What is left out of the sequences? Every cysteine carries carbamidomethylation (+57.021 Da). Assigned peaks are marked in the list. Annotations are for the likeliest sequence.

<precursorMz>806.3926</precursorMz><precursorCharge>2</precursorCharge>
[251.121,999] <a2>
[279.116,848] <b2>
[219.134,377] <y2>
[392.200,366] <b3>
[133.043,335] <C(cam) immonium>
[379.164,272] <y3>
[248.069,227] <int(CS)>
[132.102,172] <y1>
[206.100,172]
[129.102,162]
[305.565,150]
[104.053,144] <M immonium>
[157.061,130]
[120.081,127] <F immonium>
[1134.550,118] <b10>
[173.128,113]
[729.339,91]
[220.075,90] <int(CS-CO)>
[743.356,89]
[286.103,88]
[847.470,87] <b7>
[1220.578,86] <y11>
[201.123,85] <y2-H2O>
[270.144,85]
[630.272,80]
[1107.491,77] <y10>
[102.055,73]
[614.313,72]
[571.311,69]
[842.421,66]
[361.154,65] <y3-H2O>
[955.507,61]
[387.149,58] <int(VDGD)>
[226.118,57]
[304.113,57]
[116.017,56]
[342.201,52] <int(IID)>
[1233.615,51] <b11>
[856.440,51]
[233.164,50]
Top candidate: MFIIDKVDGDVCSL
Assignment confidence: 99%
Chemical formula: C70H114N16O23S2; Error: +1.4 ppm; Intensity explained: 72%; Bonds covered: 8 of 13; Protein match: Sarcoplasmic/endoplasmic reticulum calcium ATPase 1 (Atp2a1, Q8R429); Residues: 366-379; Observed mass: 1610.771 Da

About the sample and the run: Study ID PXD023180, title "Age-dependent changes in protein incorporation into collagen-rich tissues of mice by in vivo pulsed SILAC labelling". The biological material was derived from Mus musculus. Sample conditions: treatment: pulsed SILAC heavy lysine diet. The protein sample was treated with trypsin for digestion. Note that fragmentation was by HCD.